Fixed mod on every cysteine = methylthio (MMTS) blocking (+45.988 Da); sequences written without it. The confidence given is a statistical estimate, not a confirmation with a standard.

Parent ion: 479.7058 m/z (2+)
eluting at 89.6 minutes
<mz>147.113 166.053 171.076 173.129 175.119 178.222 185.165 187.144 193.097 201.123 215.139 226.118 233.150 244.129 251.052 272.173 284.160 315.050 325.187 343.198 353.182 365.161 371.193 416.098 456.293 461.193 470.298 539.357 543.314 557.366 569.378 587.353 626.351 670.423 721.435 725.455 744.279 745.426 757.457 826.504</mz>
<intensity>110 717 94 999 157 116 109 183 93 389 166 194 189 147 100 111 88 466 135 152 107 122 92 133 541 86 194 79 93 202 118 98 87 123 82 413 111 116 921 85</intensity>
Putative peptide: DKVSLTCM(ox) 0.99
Chemical formula: C37H67N9O14S3
Share of listed intensity explained: 26%
Precursor neutral mass: 957.397 Da
Residues the ladder does not order: D1-K2, S4-L5
Identified fragments: 166.053 (y1), 315.050 (y2), 416.098 (y3), 244.129 (b2), 343.198 (b3), 543.314 (b5), 251.052 (y2-CH4SO), 226.118 (b2-H2O), 325.187 (b3-H2O), 626.351 (b6-H2O)

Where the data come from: Sampled organism(s): Mus musculus. Recorded for this sample: strain: TSGFP trophoblast stem cell line; material: trophoblast stem cells; genotype: Tbl1x-3xFlag overexpression; treatment: PD0325901; dose: 3 µM; extract: anti-FLAG co-immunoprecipitation of nuclear extract, on-bead digest; method: Orbitrap Fusion Lumos. Peptides were generated by digestion with trypsin. For these spectra the fragmentation method was HCD.